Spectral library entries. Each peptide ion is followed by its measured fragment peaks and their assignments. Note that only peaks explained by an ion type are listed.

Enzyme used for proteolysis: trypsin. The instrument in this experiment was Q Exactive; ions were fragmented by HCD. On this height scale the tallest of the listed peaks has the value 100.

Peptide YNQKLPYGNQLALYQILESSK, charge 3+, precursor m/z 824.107
  172.072 | 22.9 internal GN
  185.129 | 27.7 internal LA
  214.155 | 22.4 internal QL-CO
  233.129 | 71.0 internal PY-CO
  234.145 | 39.9 y2
  242.150 | 23.5 internal QL
  243.109 | 55.4 internal NQ
  250.118 | 18.5 a2
  257.160 | 21.4 internal QK
  261.087 | 46.3 b2-NH3
  261.123 | 32.7 internal PY
  278.114 | 87.4 b2
  292.129 | 92.4 internal YQ
  318.145 | 20.9 internal PYG
  321.177 | 100.0 y3
  348.191 | 17.3 internal ALY
  405.213 | 54.6 internal LYQ
  406.172 | 41.3 b3
  432.188 | 23.8 internal PYGN
  432.213 | 31.4 y4-H2O
  450.220 | 87.5 y4
  476.251 | 23.2 internal ALYQ
  484.287 | 20.4 internal NQKL
  534.266 | 21.4 b4
  560.247 | 48.7 internal PYGNQ
  563.305 | 76.0 y5
  595.286 | 19.1 b10-NH3^2+
  603.798 | 25.3 b10^2+
  629.344 | 21.1 b5-H2O
  647.351 | 79.7 b5
  673.327 | 23.5 internal PYGNQL
  676.388 | 48.8 y6
  787.419 | 29.8 y7-NH3
  804.445 | 43.1 y7
  967.511 | 68.5 y8
  1080.597 | 43.4 y9
  1151.632 | 60.2 y10
  1264.719 | 19.2 y11
Posterior probability: 99%

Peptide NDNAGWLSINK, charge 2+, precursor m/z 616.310
  86.097 | 100.0 Imm-L/I
  87.056 | 51.1 a1
  88.040 | 44.4 Imm-D
  129.102 | 65.6 y1-H2O
  130.086 | 25.3 y1-NH3
  147.113 | 39.7 y1
  158.092 | 10.5 internal NA-CO
  159.092 | 35.9 Imm-W
  173.129 | 11.9 internal LS-CO
  183.113 | 8.4 internal LS-H2O
  186.087 | 10.3 internal NA
  201.123 | 25.8 internal LS
  202.082 | 25.5 a2
  212.067 | 11.6 b2-H2O
  213.051 | 12.2 b2-NH3
  216.113 | 6.6 internal GW-CO
  230.077 | 66.2 b2
  243.145 | 6.3 y2-H2O
  244.108 | 17.9 internal GW
  244.129 | 13.1 y2-NH3
  261.156 | 52.0 y2
  327.094 | 10.3 b3-NH3
  344.120 | 18.5 b3
  374.240 | 14.3 y3
  415.157 | 7.8 b4
  461.272 | 34.3 y4
  574.357 | 20.5 y5
  760.437 | 6.3 y6
  817.458 | 14.0 y7
  888.493 | 5.9 y8
Posterior probability: 99%